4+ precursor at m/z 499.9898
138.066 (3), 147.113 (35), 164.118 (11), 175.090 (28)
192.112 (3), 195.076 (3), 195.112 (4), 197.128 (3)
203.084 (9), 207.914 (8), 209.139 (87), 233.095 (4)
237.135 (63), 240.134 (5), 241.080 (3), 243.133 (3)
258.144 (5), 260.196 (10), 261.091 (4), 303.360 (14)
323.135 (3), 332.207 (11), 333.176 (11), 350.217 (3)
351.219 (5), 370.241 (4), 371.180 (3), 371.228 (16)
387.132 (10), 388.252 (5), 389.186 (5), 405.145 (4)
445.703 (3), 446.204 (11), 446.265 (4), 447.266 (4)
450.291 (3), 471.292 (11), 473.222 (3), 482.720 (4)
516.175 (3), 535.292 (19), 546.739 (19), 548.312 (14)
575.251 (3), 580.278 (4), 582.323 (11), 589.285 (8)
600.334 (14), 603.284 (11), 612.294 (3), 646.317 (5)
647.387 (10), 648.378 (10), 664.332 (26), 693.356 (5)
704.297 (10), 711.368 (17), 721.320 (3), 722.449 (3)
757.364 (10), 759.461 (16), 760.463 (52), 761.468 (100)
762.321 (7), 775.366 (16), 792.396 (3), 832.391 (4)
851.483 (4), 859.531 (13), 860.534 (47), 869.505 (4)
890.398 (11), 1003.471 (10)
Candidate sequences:
#1 AMKDEEKMELQEM[+15.9949]QLK 0.50
#2 AMKDEEKMEIQEM[+15.9949]QLK 0.50
Annotation for the first candidate: 147.11: y1; 175.09: a2; 203.08: b2; 260.20: y2; 371.23: y3-NH3; 387.13: internal QEM[+15.9949]-H2O; 388.25: y3; 389.19: internal EKM; 405.15: internal QEM[+15.9949]; 446.20: b4; 471.29: y4-CH4SO; 535.29: y4; 546.74: b9++; 575.25: b5; 600.33: y5-CH4SO; 603.28: b10++; 646.32: y5-H2O; 664.33: y5; 704.30: b6; 775.37: y6-NH3; 792.40: y6; 832.39: b7

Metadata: The sample originates from Homo sapiens. The sample: material: cell-derived xenograft tumor; extract: HA-agarose immunoprecipitate, tryptic digest. Protease used: trypsin. Tandem mass spectra were obtained on Q Exactive HF by means of HCD fragmentation.